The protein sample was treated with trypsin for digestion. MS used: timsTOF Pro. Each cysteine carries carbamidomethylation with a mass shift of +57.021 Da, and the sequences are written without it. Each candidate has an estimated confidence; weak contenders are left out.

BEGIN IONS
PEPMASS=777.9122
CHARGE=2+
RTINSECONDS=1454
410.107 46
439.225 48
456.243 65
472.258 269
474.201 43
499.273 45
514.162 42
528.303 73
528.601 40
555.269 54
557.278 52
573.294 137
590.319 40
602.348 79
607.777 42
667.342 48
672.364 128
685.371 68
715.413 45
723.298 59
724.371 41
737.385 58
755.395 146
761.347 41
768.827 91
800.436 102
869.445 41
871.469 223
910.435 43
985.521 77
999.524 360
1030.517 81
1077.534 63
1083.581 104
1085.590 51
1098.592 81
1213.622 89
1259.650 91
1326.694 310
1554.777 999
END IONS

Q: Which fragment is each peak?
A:
  472.258 y4
  573.294 y5 +T
  672.364 y6 +V
  800.436 y7 +Q
  871.469 y8 +A
  999.524 y9 +Q
  1098.592 y10 +V
  1213.622 y11 +D
  1326.694 y12 +L
  755.395 b7
  1083.581 b10 +QVT
  439.225 b4-H2O
  667.342 b6-NH3
  737.385 b7-H2O
  456.243 int. LDVQ

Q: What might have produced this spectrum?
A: EVLDVQAQVTPEAR
Probability: 99%
Other contenders: n/a

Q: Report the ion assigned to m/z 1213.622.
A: That's y11 at m/z 1213.622, in other words the last 11 residues (DVQAQVTPEAR), charge 1+.

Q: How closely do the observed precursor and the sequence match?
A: We calculate m/z 777.9097, so the error is +3.2 ppm.

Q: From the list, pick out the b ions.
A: b7 and b10.